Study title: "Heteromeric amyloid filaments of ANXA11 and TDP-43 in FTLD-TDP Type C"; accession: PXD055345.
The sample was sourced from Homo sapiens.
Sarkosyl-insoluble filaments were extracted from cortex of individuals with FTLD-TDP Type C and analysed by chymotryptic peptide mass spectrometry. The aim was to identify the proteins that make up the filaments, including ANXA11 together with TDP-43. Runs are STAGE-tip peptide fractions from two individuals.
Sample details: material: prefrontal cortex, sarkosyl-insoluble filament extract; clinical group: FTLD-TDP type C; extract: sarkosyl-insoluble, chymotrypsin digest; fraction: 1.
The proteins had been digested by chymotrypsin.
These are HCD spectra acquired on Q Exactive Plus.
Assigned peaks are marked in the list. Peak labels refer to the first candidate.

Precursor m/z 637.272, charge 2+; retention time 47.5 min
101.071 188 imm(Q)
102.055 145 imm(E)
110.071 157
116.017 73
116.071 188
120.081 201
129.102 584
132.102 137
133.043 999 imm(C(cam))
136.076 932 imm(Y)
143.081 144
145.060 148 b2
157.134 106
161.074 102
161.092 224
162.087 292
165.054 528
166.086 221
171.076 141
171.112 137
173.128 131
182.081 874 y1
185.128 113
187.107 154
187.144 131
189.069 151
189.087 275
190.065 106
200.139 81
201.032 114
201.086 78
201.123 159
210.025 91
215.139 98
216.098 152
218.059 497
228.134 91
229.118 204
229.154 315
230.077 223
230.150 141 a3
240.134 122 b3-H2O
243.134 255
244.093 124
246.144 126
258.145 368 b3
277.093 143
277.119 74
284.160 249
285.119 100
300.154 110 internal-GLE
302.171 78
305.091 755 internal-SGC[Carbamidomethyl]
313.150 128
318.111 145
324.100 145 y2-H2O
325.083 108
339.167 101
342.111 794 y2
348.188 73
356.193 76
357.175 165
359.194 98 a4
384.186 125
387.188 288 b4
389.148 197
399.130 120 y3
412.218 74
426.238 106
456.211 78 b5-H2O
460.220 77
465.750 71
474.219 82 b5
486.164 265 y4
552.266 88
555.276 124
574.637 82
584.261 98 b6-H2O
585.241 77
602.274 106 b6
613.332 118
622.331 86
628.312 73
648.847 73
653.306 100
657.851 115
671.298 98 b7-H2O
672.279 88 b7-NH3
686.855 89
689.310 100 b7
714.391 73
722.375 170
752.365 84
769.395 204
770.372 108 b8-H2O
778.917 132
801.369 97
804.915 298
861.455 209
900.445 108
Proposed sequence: SGLESQSVSGC[Carbamidomethyl]Y 99%
PTMs: carbamidomethylation on C11
Molecular formula: C51H80N14O22S
Intensity explained: 39%
Bonds covered: 10 of 11
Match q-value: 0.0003
From protein: Heterogeneous nuclear ribonucleoprotein F (HNRNPF, P52597)
Measured neutral mass: 1272.529 Da
Residues the ladder does not order: S1-G2